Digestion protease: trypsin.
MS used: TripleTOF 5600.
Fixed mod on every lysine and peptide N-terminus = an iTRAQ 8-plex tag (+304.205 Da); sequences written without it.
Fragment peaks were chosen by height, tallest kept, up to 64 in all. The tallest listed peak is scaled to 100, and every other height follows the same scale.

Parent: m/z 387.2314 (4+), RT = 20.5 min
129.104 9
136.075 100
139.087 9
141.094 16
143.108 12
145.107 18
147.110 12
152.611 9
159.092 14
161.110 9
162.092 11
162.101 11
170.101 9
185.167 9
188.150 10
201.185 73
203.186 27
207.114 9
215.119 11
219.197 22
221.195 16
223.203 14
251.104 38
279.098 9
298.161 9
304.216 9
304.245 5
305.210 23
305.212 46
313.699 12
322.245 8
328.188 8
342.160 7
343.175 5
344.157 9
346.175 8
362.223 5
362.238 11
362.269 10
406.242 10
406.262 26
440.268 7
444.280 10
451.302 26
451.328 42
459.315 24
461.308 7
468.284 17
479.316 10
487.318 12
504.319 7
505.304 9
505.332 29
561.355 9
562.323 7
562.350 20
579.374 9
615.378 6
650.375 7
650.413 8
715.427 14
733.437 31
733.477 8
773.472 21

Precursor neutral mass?
1544.896 Da, found by subtracting 1.00728 from the m/z and multiplying the difference by 4.

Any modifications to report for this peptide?
No.

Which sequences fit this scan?
TVLDYAQK
Reliability: confident

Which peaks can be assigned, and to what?
Imm-Y 136.075
cleaved tag 305.212
internal-VLD 328.188
b1 406.262
y1 451.328
b2-H2O 487.318
b2 505.332
y7-NH3++ 562.323
y2-NH3 562.350
y2 579.374
y3 650.413
b4-H2O 715.427
b4 733.437